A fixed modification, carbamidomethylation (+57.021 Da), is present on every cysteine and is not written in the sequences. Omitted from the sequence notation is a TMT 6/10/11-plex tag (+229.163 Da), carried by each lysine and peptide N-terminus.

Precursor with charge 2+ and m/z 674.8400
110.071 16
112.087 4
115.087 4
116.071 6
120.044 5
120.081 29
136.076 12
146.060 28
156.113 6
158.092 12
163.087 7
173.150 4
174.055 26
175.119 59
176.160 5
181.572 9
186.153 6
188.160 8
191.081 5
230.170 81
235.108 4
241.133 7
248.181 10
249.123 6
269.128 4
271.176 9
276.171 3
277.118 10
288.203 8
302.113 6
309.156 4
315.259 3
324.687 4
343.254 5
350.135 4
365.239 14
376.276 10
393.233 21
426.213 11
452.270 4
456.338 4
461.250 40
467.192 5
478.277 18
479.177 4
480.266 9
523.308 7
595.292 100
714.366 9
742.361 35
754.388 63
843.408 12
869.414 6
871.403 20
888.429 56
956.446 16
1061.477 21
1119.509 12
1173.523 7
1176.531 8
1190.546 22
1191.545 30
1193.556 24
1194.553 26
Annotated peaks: imm. R-NH3 112.087, imm. F 120.081, imm. Y 136.076, y1-NH3 158.092, y1 175.119, intact tag 230.170, FE-CO internal 249.123, y2-NH3 271.176, FE internal 277.118, y2 288.203, SDF internal 350.135, a1 365.239, b1 393.233, a2 452.270, y3-NH3 461.250, FEW[Trp->Kynurenin] internal 467.192, y3 478.277, SDFE internal 479.177, b2 480.266, b3 595.292, a4 714.366, b4 742.361, y5 754.388, a5 843.408, y6 869.414, b5 871.403, y7 956.446, b6 1061.477
Peptide candidates:
- YSDFEW[Trp->Kynurenin]LR | 90%
Explained intensity: 61%; Cleavages seen: 7 of 7; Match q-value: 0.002; From protein: Sorting nexin-3 (Snx3, O70492); Residues: 71-78; Observed mass: 1347.665 Da

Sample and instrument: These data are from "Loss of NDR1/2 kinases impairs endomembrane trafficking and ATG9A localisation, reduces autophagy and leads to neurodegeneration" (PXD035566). Sample from Mus musculus. The proteins were cleaved with trypsin. Acquired on Orbitrap Eclipse with HCD.